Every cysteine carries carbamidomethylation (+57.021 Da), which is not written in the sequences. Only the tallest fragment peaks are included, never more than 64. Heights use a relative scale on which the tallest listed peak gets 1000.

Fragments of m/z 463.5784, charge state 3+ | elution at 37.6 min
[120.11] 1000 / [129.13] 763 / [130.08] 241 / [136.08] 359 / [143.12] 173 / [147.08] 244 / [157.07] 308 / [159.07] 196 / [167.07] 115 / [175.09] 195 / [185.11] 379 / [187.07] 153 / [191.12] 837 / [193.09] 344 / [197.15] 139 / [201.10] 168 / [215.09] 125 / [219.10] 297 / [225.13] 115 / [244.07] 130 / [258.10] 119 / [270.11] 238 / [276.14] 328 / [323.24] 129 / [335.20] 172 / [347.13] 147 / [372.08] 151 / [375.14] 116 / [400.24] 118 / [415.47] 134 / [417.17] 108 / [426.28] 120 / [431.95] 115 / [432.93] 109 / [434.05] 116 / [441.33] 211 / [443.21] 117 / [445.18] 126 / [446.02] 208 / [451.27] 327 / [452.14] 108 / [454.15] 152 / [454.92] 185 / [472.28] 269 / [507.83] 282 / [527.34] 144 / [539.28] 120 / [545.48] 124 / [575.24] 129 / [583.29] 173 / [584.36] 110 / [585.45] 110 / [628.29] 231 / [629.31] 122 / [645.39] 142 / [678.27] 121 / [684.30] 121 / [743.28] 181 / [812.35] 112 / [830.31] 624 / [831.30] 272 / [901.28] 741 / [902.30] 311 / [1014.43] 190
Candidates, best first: {"AFGVIASDGVHSTK": "99%"}
Modifications: none
Molecular formula: C61H97N17O20
Calculated mass: 1387.7096 Da
Cleavages seen: 10 of 13
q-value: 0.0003
Precursor neutral mass: 1387.713 Da
Assignments: 120.11 is imm F; 129.13 is y1-H2O+; 147.08 is y1+; 191.12 is a2+; 201.10 is b2-H2O+; 219.10 is b2+; 258.10 is b3-H2O+; 276.14 is b3+; 335.20 is y3+; 347.13 is a4+; 375.14 is b4+; 451.27 is y9++; 472.28 is y4+; 507.83 is y10++; 628.29 is y6+; 629.31 is y6+ M+1; 743.28 is y7+; 830.31 is y8+; 831.30 is y8+ M+1; 901.28 is y9+; 902.30 is y9+ M+1; 1014.43 is y10+

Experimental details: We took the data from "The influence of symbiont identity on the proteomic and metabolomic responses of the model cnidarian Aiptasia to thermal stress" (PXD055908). Sample from Exaiptasia diaphana. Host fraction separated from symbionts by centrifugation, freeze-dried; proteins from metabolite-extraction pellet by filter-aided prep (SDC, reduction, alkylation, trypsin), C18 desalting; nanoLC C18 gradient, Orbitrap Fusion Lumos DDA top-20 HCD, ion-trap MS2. Sample details: material: host tissue fraction (symbionts removed). Proteins were proteolysed with trypsin. MS/MS on Orbitrap Fusion Lumos, fragmentation by HCD. MS2 resolution: low (0.5 m/z tolerance).